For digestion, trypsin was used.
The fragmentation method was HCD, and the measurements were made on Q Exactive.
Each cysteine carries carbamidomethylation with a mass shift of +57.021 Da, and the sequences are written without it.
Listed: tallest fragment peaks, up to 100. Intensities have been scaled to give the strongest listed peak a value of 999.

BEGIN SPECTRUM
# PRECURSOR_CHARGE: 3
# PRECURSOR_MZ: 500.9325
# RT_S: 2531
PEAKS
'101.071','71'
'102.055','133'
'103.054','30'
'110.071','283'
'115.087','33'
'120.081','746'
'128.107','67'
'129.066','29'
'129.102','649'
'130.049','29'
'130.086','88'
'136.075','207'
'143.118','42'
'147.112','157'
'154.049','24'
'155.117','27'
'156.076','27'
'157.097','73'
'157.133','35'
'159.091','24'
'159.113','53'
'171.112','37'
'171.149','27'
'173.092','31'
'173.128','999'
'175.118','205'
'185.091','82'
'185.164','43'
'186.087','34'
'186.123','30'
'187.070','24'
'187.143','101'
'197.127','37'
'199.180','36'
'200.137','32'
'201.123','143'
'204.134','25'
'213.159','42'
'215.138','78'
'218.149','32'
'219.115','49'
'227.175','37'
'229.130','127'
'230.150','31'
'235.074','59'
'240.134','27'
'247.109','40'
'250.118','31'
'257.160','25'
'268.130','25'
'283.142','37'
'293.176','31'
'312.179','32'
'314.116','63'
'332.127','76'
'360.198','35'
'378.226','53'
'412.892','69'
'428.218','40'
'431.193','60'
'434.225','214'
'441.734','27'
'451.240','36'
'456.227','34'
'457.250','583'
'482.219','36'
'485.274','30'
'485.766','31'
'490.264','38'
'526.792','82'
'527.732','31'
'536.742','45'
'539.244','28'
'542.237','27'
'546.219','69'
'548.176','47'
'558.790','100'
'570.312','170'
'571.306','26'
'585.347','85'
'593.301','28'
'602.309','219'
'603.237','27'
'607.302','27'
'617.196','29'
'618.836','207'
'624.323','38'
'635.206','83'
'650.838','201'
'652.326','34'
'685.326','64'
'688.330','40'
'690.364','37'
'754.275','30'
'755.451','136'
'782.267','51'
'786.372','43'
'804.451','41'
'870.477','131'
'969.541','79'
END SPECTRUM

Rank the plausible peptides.
SIPSM[Oxidation]VDGLKPGQR
Est. probability: 99%
Other contenders: none close

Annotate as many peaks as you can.
175.118 = y_1, 360.198 = y_3, 457.250 = y_4, 229.130 = y_4^2+, 585.347 = y_5, 293.176 = y_5^2+, 755.451 = y_7, 378.226 = y_7^2+, 870.477 = y_8, 969.541 = y_9, 485.274 = y_9^2+, 558.790 = y_10^2+, 602.309 = y_11^2+, 650.838 = y_12^2+, 434.225 = y_12^3+, 201.123 = b_2, 571.306 = b_11^2+, 526.792 = y_10-CH4SO^2+, 570.312 = y_11-CH4SO^2+, 593.301 = y_11-H2O^2+, 618.836 = y_12-CH4SO^2+, 173.128 = a_2, 283.142 = PGQ internal, 314.116 = PSM[Oxidation]-H2O internal, 332.127 = PSM[Oxidation] internal, 431.193 = PSM[Oxidation]V internal, 546.219 = PSM[Oxidation]VD internal, 101.071 = immonium Q